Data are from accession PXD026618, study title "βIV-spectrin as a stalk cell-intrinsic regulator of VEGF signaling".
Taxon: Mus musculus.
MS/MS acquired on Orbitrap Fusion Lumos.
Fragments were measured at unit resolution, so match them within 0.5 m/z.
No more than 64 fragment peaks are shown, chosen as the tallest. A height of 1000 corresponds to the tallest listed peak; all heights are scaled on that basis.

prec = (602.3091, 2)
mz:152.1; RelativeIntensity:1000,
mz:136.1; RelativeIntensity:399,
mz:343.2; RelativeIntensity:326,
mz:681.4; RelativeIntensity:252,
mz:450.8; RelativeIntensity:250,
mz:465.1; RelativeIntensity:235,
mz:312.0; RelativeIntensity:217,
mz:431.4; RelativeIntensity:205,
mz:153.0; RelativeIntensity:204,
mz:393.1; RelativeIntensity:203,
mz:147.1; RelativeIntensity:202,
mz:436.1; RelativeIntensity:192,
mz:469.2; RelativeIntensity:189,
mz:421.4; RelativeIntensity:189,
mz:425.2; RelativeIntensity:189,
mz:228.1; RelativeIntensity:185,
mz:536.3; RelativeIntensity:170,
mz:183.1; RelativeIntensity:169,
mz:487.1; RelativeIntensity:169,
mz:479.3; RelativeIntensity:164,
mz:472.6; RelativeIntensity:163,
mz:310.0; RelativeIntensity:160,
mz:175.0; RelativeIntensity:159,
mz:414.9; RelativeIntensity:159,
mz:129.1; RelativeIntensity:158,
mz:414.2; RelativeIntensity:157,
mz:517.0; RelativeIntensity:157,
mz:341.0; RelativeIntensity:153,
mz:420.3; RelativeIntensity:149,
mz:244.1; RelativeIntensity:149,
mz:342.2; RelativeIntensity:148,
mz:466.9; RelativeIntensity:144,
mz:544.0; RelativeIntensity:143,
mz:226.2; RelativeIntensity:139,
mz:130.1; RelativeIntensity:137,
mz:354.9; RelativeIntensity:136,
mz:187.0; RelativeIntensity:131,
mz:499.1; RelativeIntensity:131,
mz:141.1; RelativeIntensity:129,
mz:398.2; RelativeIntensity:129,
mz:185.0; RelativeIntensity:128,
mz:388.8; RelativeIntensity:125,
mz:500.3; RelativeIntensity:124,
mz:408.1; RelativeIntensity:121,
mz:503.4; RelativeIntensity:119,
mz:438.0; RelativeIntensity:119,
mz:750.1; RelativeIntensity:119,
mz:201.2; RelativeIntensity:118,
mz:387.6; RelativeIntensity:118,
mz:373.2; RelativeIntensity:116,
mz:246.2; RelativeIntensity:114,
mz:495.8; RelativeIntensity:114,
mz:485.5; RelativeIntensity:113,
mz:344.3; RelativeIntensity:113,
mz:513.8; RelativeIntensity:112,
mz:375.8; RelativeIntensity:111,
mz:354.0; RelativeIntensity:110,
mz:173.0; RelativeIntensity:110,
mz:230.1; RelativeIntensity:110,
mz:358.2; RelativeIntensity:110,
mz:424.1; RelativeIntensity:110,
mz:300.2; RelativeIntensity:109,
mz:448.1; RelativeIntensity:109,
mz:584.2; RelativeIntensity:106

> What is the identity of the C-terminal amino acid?
Lysine (K)

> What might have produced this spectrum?
LNQS[Phospho]PGLAPVK
Match confidence: near certain, 99%

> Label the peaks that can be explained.
y1 (147.1); y2 (246.2); y3 (343.2); y4 (414.2); y6 (584.2); y7 (681.4); b2 (228.1); y1-H2O (129.1); b4-H3PO4 (425.2)

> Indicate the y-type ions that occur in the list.
y1, y2, y3, y4, y6 and y7.

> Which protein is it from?
Activity-dependent neuroprotector homeobox protein (Adnp, Q9Z103), residues 705 to 715.

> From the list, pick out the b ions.
b2.